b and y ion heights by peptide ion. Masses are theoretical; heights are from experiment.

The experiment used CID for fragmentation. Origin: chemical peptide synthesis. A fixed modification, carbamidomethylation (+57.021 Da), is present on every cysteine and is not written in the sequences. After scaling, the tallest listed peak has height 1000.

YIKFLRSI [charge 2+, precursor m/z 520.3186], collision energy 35
219.134 / 40 (y2+)
277.155 / 120 (b2+)
333.205 / 20 (b5++)
375.235 / 110 (y3+)
382.245 / 980 (y6++)
405.250 / 80 (b3+)
411.255 / 100 (b6++)
438.787 / 130 (y7++)
454.771 / 210 (b7++)
488.319 / 480 (y4+)
552.318 / 170 (b4+)
635.388 / 1000 (y5+)
665.402 / 30 (b5+)
763.482 / 850 (y6+)
821.503 / 30 (b6+)
876.567 / 20 (y7+)
908.535 / 40 (b7+)

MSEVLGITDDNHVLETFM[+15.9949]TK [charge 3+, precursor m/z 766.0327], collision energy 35
348.122 / 40 (b3+)
447.191 / 50 (b4+)
542.264 / 50 (y4+)
560.275 / 90 (b5+)
561.287 / 20 (y9++)
617.296 / 30 (b6+)
618.308 / 20 (y10++)
643.312 / 20 (y5+)
675.822 / 20 (y11++)
706.330 / 20 (b13++)
730.380 / 80 (b7+)
733.335 / 90 (y12++)
783.859 / 320 (y13++)
831.428 / 20 (b8+)
840.401 / 130 (y14++)
868.912 / 1000 (y15++)
885.439 / 30 (y7+)
925.454 / 490 (y16++)
974.988 / 140 (y17++)
1039.509 / 140 (y18++)
1083.025 / 130 (y19++)

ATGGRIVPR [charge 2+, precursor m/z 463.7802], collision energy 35
173.092 / 93 (b2+)
175.119 / 442 (y1+)
230.114 / 23 (b3+)
272.172 / 640 (y2+)
278.664 / 12 (b6++)
287.135 / 23 (b4+)
320.716 / 47 (y5++)
328.198 / 35 (b7++)
349.227 / 105 (y6++)
371.240 / 326 (y3+)
376.724 / 81 (b8++)
377.738 / 267 (y7++)
428.262 / 570 (y8++)
443.236 / 512 (b5+)
484.324 / 604 (y4+)
556.320 / 140 (b6+)
640.425 / 23 (y5+)
655.389 / 1000 (b7+)
697.447 / 23 (y6+)
752.441 / 209 (b8+)
754.468 / 35 (y7+)

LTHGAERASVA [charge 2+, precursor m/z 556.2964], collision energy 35
305.153 / 20 (b6++)
352.198 / 50 (b3+)
409.219 / 10 (b4+)
418.722 / 20 (b8++)
449.230 / 1000 (y9++)
462.238 / 140 (b9++)
480.257 / 20 (b5+)
499.754 / 80 (y10++)
503.294 / 190 (y5+)
511.773 / 310 (b10++)
609.299 / 10 (b6+)
632.336 / 40 (y6+)
703.373 / 50 (y7+)
760.395 / 240 (y8+)
765.400 / 20 (b7+)
836.437 / 10 (b8+)
897.454 / 40 (y9+)
923.469 / 20 (b9+)

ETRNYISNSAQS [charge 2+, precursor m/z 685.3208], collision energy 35
234.108 / 80 (y2+)
305.146 / 30 (y3+)
387.199 / 30 (b3+)
392.178 / 50 (y4+)
501.242 / 20 (b4+)
506.221 / 50 (y5+)
533.252 / 30 (b9++)
568.770 / 80 (b10++)
570.276 / 20 (y10++)
593.253 / 430 (y6+)
632.799 / 1000 (b11++)
664.305 / 90 (b5+)
706.337 / 60 (y7+)
777.389 / 590 (b6+)
864.421 / 110 (b7+)
869.400 / 20 (y8+)
978.464 / 140 (b8+)
983.443 / 30 (y9+)
1065.496 / 90 (b9+)
1136.533 / 320 (b10+)
1139.544 / 10 (y10+)